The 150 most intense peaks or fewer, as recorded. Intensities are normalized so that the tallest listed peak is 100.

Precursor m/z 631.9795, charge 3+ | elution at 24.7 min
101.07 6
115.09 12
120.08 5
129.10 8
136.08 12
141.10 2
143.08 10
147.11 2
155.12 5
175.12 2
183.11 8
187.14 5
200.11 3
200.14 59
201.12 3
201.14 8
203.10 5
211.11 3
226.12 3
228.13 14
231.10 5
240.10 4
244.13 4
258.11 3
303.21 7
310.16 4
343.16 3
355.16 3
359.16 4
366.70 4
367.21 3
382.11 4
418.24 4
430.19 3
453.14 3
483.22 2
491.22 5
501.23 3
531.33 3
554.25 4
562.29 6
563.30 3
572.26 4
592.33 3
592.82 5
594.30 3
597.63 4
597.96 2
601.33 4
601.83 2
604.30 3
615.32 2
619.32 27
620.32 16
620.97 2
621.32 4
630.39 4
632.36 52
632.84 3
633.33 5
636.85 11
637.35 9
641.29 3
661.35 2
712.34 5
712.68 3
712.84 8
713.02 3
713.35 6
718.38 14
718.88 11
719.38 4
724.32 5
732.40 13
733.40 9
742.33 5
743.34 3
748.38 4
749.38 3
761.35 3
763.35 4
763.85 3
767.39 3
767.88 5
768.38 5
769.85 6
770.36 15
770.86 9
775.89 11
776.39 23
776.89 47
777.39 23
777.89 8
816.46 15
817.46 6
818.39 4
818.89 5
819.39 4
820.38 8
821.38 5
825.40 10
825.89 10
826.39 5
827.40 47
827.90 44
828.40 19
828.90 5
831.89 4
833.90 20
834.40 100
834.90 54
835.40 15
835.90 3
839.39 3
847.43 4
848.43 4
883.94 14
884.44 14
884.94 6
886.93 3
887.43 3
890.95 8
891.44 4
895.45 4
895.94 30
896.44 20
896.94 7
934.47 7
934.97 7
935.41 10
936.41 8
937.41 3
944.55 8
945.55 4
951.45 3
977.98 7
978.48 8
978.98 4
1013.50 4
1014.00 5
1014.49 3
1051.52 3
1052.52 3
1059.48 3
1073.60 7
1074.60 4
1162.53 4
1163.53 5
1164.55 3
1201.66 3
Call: NLDGC[Propionamide]RIGFDLGGSDRK
Match confidence: 70%
Runners-up: none of these - 30%
Observed mass: 1892.917 Da
Fragment annotation:
ion	m/z
a2	200.14
y6	619.32
y14^2+	776.39
y15^2+	833.90
y6 iso1	620.32
b2	228.13
y7	732.40
b7-H2O	825.40
y7 iso1	733.40
a2 iso1	201.14
y1-H2O	129.10
y2	303.21
y5	562.29
y14-H2O^2+ iso1	767.88
b10 iso1	1163.53
imm. F	120.08
b7-H2O iso1	826.39
y7^2+	366.70
y8	847.43
b10	1162.53
y6^2+	310.16
y8 iso1	848.43
y3	418.24
y14-H2O^2+	767.39
y10	1051.52
b2-NH3	211.11
b3	343.16
y10 iso1	1052.52
y5 iso1	563.30
y7^2+ iso1	367.21
y1	147.11

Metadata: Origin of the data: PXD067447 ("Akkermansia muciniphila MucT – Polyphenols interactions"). Origin (species): Akkermansia muciniphila ATCC BAA-835. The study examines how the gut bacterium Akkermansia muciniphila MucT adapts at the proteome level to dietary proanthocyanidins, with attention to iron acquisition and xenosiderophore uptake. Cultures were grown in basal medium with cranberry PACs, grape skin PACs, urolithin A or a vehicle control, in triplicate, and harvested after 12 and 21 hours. Sample details: strain: MucT (ATCC BAA-835); material: cells; medium: basal medium; treatment: vehicle control; time: 21 h. Proteolysis was carried out with trypsin. Fragmentation was carried out by HCD, with Orbitrap Exploris 480 as the instrument.